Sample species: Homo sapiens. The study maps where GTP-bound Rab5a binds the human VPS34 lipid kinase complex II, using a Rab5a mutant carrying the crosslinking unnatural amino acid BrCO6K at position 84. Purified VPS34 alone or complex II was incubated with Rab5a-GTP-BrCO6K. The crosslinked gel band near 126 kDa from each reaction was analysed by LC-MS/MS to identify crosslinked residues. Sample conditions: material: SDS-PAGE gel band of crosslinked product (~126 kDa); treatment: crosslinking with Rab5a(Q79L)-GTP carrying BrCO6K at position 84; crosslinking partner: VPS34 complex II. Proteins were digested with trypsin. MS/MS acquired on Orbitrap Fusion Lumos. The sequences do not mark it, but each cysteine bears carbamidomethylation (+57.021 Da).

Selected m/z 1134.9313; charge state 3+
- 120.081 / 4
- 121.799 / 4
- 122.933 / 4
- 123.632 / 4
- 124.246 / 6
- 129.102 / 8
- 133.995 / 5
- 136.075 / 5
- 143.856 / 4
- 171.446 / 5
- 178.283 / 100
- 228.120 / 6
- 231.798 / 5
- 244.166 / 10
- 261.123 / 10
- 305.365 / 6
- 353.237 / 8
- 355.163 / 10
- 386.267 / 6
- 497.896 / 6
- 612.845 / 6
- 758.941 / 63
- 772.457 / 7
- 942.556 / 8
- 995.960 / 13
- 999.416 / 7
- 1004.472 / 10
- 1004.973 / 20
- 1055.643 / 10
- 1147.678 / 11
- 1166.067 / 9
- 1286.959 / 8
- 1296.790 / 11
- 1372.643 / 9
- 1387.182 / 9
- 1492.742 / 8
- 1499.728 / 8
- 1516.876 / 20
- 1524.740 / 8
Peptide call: TLTFCQGSHYLAIASDNGAVQLLGIEASKLPK
Est. probability: 60%
Fragment annotation: 244.166 y2, 772.457 y7, 942.556 y9, 1055.643 y10, 1296.790 y12, 1492.742 b13, 1004.472 b19^2+, 129.102 y1-H2O, 995.960 b19-NH3^2+, 1166.067 b22-NH3^2+, 120.081 immonium F, 136.075 immonium Y, 1004.973 b19^2+ isotope